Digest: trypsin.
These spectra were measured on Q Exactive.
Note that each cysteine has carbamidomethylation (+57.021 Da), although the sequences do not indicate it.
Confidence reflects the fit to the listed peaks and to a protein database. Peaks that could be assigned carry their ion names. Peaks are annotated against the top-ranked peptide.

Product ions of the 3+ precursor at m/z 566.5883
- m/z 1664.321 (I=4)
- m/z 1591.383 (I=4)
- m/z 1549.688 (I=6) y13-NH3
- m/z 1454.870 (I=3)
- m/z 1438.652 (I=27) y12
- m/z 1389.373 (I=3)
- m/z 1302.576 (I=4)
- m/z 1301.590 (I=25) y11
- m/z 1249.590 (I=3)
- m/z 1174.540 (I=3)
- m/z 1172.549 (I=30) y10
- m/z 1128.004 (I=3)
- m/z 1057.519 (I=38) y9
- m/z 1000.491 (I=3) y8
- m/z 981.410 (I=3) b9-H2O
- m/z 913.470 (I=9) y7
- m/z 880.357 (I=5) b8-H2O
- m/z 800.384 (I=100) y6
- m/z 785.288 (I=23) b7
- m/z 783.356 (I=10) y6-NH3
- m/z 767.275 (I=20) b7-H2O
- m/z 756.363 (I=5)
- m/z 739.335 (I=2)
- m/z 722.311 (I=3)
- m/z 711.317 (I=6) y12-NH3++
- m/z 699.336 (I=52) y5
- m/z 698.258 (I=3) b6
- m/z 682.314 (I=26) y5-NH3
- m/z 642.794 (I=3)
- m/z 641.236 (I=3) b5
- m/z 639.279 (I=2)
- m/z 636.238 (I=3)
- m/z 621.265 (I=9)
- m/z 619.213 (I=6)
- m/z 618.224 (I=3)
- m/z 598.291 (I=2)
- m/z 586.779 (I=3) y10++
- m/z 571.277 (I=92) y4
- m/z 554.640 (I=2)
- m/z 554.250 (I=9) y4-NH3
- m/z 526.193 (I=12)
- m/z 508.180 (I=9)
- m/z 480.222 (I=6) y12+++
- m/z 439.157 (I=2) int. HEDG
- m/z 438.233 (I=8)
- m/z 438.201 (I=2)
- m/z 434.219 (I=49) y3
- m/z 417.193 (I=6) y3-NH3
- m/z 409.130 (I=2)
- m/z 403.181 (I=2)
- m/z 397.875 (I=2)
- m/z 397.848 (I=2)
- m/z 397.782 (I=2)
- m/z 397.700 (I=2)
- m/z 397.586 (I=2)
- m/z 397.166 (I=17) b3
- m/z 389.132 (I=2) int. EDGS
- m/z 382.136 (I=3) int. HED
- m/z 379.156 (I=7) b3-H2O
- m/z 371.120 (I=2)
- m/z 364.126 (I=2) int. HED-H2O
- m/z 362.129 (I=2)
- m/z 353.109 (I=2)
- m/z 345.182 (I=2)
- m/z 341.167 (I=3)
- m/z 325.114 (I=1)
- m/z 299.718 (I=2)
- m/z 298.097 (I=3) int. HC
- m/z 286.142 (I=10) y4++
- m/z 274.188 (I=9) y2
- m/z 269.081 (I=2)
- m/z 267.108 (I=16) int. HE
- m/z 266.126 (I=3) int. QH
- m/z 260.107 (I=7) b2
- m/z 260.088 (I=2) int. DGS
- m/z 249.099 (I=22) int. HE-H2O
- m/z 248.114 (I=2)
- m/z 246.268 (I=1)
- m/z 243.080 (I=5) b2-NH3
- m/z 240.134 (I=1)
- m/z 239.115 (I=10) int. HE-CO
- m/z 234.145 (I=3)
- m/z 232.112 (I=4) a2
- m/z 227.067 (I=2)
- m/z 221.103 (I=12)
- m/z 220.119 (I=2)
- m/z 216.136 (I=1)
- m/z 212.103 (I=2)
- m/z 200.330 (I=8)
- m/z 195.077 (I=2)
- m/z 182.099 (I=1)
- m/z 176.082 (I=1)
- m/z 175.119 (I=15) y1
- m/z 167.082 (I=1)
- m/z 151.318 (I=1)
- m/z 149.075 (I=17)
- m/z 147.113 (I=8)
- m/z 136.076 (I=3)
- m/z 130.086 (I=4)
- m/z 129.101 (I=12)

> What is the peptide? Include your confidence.
MQHEDGSITQHCVR - secure